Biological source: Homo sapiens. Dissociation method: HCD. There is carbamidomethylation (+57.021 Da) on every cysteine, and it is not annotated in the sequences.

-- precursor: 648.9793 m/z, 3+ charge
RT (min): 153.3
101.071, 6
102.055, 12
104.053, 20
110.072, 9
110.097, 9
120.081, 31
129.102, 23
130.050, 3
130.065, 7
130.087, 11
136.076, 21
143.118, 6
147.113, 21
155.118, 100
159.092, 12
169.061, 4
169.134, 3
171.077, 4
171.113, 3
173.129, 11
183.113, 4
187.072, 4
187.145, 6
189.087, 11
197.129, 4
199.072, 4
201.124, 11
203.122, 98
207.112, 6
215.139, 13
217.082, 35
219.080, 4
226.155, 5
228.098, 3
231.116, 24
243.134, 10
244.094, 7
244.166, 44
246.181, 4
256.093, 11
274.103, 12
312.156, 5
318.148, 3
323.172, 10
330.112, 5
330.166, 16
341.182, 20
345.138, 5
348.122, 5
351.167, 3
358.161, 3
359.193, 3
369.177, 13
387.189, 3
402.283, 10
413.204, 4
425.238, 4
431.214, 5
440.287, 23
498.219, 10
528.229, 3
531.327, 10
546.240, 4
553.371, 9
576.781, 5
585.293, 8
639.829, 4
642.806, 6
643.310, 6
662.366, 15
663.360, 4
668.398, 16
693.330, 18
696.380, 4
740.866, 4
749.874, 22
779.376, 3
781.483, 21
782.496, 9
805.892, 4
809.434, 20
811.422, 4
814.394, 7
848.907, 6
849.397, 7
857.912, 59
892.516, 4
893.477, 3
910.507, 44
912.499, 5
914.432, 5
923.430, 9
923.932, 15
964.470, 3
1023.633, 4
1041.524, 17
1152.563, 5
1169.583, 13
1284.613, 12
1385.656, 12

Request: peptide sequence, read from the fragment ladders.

For the precursor at m/z 648.9793 in charge state 3+, the neutral mass is 1943.916 Da.

Beginning at water plus a proton (19.018), read the y ions from the C-terminus:
y1 147.113: +128.095 = K
y2 246.181: +99.068 = V
y3 402.283: +156.102 = R
y4 531.327: +129.044 = E
y5 662.366: +131.039 = M
y6 809.434: +147.068 = F
y8 1041.524: +232.090 = possibly M + T (order not shown)
y9 1169.583: +128.059 = Q
y10 1284.613: +115.030 = D
y11 1385.656: +101.043 = T
What remains between the final y ion and the whole peptide (MH+)? 559.27 = an open gap

Here is the b series, read from the N-terminus and starting from a proton (1.007):
b2 231.116: +230.109 = possibly E + T, or M + V (order not shown)
b3 318.148: +87.032 = S

The complement of y 1385.656 lies 242.13 from b 318.148: possibly E + L/I, or K + N (order not shown)

What the steps support is {230.109}S{242.13}TDQ{232.090}FMERVK; they leave the rest open.

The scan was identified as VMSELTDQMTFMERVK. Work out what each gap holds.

230.109: VM, 230.109 by calculation
242.13: EL, 242.127 by calculation
232.090: MT, 232.088 by calculation
Calculated mass 1943.915 Da; observed 1943.916 Da.

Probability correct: 99%
Labelled peaks: 203.122 is a2 | 857.912 is y14^2 | 217.082 is internal SE | 120.081 is imm(F) | 231.116 is b2 | 129.102 is y1-H2O | 749.874 is y12^2 | 147.113 is y1 | 809.434 is y6 | 104.053 is imm(M) | 693.330 is y11^2 | 1041.524 is y8 | 330.166 is internal SEL | 923.932 is y15^2 13C | 662.366 is y5 | 1169.583 is y9 | 215.139 is internal LT | 1385.656 is y11 | 1284.613 is y10 | 102.055 is imm(E) | 130.087 is y1-NH3 | 189.087 is internal SE-CO | 323.172 is y5-NH3^2 | 402.283 is y3 | 531.327 is y4 | 243.134 is internal EL | 923.430 is y15^2 | 585.293 is y9^2 | 849.397 is y14-NH3^2 | 814.394 is y13^2 | 244.094 is internal DQ | 187.145 is internal LT-CO | 848.907 is y14-H2O^2 | 643.310 is parent-NH3^3 | 642.806 is y10^2 | 101.071 is imm(Q) | 330.112 is internal MSE-H2O | 431.214 is internal SELT | 576.781 is y9-NH3^2 | 914.432 is y15-H2O^2 | 1152.563 is y9-NH3 | 348.122 is internal MSE | 345.138 is internal TDQ | 312.156 is internal SEL-H2O | 197.129 is internal LT-H2O | 219.080 is internal MS | 740.866 is y12-H2O^2 | 246.181 is y2 | 199.072 is internal SE-H2O | 318.148 is b3
Looks chimeric with: EGSIEIDIPVPK/2 at m/z 648.86, with 187.072 is b2 | 244.166 is y2 | 274.103 is b3 | 387.189 is b4 | 440.287 is y4 | 553.371 is y5 | 668.398 is y6 | 781.483 is y7